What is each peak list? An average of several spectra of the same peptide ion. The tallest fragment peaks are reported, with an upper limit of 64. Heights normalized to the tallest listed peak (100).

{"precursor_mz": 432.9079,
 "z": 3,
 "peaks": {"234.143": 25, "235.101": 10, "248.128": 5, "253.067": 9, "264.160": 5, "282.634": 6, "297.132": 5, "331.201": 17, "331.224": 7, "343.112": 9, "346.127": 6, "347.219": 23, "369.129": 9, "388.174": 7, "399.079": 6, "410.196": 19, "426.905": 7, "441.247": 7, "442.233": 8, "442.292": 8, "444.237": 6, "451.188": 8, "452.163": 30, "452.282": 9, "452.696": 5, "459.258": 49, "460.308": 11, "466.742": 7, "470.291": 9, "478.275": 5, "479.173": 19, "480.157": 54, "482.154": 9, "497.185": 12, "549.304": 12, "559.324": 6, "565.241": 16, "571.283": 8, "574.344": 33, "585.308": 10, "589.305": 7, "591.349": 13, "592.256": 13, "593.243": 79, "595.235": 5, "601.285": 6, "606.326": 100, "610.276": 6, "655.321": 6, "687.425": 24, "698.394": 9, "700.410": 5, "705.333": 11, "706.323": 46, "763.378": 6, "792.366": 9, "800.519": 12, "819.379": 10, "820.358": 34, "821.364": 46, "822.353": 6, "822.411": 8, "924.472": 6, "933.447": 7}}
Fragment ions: y2 234.143, y3 347.219, y4 460.308, y5 574.344, y6 687.425, y7 800.519, y9++ 549.304, b4 497.185, b5 610.276, y4-H2O 442.292, b3-NH3 343.112, b4-H2O 479.173, b4-NH3 480.157, b5-H2O 592.256, b5-NH3 593.243, b5-NH3++ 297.132, b6-H2O 705.333, b6-NH3 706.323, b7-H2O 819.379, b7-NH3 820.358, b7-H2O++ 410.196, b8-NH3 933.447, b8-H2O++ 466.742, p-H2O+++ 426.905, internal AC[+57.0215]H 369.129, internal HLLN 478.275
ID: QAC[+57.0215]HLLNILSK, high
Modified residues: carbamidomethylation on C3
Elemental formula: C56H97N17O16S
Calculated mass: 1295.7020 Da
Share of listed intensity explained: 50%
Bonds covered: 7 of 10
Residues the ladder does not order: Q1-A2, C3-H4, S10-K11

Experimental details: This sample is of Zea mays origin. Tandem mass spectra were obtained by CID.